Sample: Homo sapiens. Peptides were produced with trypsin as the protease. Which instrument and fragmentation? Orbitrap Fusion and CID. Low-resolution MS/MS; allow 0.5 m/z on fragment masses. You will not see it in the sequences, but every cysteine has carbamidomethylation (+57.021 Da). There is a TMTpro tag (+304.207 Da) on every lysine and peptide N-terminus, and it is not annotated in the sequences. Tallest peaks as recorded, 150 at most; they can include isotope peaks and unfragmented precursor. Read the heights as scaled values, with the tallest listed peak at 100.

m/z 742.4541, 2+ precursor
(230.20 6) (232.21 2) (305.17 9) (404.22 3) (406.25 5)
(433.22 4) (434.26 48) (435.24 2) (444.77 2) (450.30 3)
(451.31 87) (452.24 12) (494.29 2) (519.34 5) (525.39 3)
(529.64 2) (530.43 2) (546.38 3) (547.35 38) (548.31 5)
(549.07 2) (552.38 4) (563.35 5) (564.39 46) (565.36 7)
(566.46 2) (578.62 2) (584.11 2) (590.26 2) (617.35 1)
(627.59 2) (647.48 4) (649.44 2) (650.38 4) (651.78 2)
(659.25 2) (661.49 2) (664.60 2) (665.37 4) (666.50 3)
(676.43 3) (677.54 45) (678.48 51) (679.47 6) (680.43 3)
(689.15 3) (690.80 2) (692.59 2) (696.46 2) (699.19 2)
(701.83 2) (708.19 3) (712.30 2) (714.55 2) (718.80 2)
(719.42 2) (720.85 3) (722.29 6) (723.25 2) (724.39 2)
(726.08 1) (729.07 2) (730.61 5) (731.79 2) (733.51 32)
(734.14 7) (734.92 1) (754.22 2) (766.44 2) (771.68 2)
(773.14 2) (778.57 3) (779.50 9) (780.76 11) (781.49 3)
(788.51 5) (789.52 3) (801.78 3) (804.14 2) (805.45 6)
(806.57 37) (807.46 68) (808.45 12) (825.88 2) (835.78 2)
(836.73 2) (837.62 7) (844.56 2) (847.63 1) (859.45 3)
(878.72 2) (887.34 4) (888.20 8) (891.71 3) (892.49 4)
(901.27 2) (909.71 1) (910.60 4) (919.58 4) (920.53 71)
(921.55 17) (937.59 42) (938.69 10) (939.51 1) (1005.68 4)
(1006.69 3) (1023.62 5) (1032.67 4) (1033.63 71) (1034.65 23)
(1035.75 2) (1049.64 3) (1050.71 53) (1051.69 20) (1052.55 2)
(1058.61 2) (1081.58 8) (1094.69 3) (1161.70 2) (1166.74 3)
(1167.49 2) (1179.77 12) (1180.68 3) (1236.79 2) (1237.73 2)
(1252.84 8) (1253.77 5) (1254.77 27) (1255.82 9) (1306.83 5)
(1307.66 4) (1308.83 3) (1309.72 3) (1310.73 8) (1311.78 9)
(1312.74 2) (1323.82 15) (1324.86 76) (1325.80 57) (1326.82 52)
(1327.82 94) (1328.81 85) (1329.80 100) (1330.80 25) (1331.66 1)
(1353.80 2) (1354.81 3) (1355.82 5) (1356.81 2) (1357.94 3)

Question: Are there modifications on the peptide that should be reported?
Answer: No modification to report.

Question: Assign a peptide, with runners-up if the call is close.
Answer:
1) ELMELLK (85%)

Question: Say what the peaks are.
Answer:
406.25,a1
434.26,b1
435.24,b1 13C
451.31,y1
452.24,y1 13C
519.34,a2
546.38,y2-H2O
547.35,b2
548.31,b2 13C
564.39,y2
565.36,y2 13C
650.38,a3
677.54,y3
678.48,b3
679.47,b3 13C
733.51,parent-H2O(2+)
779.50,a4
788.51,y4-H2O
806.57,y4
807.46,b4
808.45,b4 13C
892.49,a5
919.58,y5-H2O
920.53,b5
921.55,b5 13C
937.59,y5
938.69,y5 13C
1032.67,y6-H2O
1033.63,b6
1034.65,b6 13C
1050.71,y6
1051.69,y6 13C

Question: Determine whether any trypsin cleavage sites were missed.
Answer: The peptide contains none.

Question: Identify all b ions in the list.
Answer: b1, b2, b3, b4, b5 and b6.